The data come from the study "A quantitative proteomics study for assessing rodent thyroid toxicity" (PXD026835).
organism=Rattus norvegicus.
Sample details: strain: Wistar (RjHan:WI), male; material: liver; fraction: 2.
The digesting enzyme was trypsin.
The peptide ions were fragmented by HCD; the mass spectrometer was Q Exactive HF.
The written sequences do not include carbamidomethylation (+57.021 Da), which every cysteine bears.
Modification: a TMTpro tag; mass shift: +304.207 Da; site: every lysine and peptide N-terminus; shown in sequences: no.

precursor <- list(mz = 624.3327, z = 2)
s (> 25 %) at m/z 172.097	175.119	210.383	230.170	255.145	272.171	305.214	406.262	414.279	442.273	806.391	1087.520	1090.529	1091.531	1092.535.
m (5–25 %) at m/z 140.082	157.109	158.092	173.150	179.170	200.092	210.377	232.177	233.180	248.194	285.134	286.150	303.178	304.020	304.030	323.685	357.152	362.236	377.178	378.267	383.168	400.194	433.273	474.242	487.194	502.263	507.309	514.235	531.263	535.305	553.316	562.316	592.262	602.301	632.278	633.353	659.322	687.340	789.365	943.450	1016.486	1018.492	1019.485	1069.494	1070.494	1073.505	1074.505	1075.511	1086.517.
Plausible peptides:
1. HFGAGGNQR - firm
Monoisotopic mass: 1246.6492 Da | Precursor error: +1.4 ppm | Matched intensity: 30% | Backbone bonds with an ion: 7 of 8 | Protein: Vacuolar protein sorting-associated protein 35 (Vps35, A0A8I6AI89) | Position in protein: 516-524 | Order not shown by the fragments: G6-N7
Matched peaks: y1+ at 175.12, y2+ at 303.18, y4+ at 474.24, y5+ at 531.26, y6+ at 602.30, y7+ at 659.32, y8+ at 806.39, b1+ at 442.27, y1-H2O+ at 157.11, y1-NH3+ at 158.09, y2-NH3+ at 286.15, y3-NH3+ at 400.19, y5-NH3+ at 514.24, y8-NH3+ at 789.37, a1+ at 414.28, internal GGNQ at 357.15, tag ion at 305.21